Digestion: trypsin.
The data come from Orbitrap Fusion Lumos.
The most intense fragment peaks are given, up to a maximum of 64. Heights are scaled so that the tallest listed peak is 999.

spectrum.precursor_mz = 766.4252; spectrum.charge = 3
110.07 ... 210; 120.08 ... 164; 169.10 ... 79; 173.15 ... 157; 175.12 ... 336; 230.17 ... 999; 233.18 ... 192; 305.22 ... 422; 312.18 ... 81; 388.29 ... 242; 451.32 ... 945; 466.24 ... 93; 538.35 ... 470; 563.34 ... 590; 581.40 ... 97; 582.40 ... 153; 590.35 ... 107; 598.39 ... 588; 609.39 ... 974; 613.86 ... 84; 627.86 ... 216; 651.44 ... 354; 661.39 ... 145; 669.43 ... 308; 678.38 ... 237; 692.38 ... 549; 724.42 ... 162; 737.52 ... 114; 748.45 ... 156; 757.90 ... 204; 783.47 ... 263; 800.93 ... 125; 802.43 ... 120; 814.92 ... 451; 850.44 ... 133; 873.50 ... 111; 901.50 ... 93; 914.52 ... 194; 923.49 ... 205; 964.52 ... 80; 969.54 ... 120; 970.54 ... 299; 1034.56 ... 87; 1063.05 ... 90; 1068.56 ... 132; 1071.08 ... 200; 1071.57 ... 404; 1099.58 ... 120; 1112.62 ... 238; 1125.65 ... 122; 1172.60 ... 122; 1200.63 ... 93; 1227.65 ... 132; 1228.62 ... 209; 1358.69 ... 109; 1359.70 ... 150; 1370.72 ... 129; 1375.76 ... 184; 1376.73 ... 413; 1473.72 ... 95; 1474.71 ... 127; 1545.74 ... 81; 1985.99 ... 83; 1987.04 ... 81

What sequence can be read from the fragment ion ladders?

The precursor at m/z 766.4252, charge 3+, has a neutral mass of 2296.254 Da.

y series, reading in from the C-terminus, initial value water plus a proton (19.018):
y1 451.32: +432.30 = K(+304.21)
y2 598.39: +147.07 = F
y3 669.43: +71.04 = A
y4 783.47: +114.04 = N
y5 914.52: +131.05 = M
y7 1172.60: +258.08 = tentatively E + E
Going from the last y ion to the whole peptide (MH+): 1124.66 = a gap, not read here

b-ion ladder, read starting at the N-terminus, from a single proton (1.007):
b1 737.52: +736.51 = K(+304.21) with the terminal +304.21
b? 1125.65: +388.13 = a gap, not read here

Result: [TMTpro]-K[TMTpro][388.13 Da][258.08 Da]MNAFK[TMTpro], incomplete where a mass is shown.

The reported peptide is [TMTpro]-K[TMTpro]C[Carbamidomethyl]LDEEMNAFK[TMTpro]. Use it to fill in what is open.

Gap 388.13 -> C[Carbamidomethyl]LD (388.142)
Gap 258.08 -> EE (258.085)
Its calculated mass is 2296.238 Da, and the precursor gives 2296.254.

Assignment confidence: 0.99
Labelled peaks:
120.08 → imm(F)
305.22 → tag ion
451.32 → y1
563.34 → b4^2
598.39 → y2
627.86 → b5^2
669.43 → y3
692.38 → b6^2
737.52 → b1
757.90 → b7^2
783.47 → y4
814.92 → b8^2
850.44 → b9^2
914.52 → y5
1125.65 → b4
1172.60 → y7